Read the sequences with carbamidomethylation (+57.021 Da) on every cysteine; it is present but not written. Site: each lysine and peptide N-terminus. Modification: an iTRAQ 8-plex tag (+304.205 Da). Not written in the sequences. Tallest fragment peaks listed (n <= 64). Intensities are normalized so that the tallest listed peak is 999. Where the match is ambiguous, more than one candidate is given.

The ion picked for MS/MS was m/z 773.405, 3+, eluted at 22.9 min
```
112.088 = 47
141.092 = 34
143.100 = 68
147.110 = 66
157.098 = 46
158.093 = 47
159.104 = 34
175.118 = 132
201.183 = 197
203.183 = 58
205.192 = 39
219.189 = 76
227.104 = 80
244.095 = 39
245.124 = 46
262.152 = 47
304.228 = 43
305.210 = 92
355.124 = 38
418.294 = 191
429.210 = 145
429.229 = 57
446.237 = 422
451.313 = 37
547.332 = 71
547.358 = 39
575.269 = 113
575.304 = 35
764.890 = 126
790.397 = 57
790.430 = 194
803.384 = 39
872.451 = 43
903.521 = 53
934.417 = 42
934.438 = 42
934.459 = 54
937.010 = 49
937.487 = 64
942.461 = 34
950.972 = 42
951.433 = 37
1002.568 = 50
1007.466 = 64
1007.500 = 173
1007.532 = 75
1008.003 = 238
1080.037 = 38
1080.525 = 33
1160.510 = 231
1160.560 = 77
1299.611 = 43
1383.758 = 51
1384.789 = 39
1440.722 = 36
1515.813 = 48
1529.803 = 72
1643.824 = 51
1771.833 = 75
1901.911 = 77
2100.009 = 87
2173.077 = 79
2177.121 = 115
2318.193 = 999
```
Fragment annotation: 175.118 (y1) | 262.152 (y2) | 446.237 (y4) | 575.269 (y5) | 803.384 (y7) | 934.438 (y8) | 1160.510 (y10) | 764.890 (y13++) | 1643.824 (y14) | 1771.833 (y15) | 950.972 (y16++) | 418.294 (b1) | 547.332 (b2) | 790.430 (b4) | 903.521 (b5) | 1002.568 (b6) | 1384.789 (b9) | 1515.813 (b10) | 872.451 (b12++) | 158.093 (y1-NH3) | 245.124 (y2-NH3) | 429.210 (y4-NH3) | 1299.611 (y11-NH3) | 942.461 (y16-NH3++) | 2318.193 (p) | 112.088 (imm(R-NH3)) | 305.210 (cleaved tag)
Ranking:
* LEQDIVRPEMVEEPSSR (very strong, 99%)
Modified residues: only the fixed ones
Elemental formula: C91[13C]7H164N27[15N]O34S
Theoretical neutral mass: 2317.1891 Da
Intensity explained: 58%
Bond coverage: 13 of 16
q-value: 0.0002
Measured neutral mass: 2317.193 Da
Order not fixed by the main ion series: P8-E9, V11-E12, P14-S15

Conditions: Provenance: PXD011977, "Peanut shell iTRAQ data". Taxonomy: Arachis hypogaea. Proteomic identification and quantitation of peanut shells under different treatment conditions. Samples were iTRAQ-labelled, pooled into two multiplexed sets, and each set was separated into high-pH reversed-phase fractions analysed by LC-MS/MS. Recorded for this sample: run type: fraction series; material: shell; extract: high-pH reversed-phase peptide fraction; itraq channels: mixed treatment conditions. Cleavage enzyme: trypsin. The instrument used was TripleTOF 5600.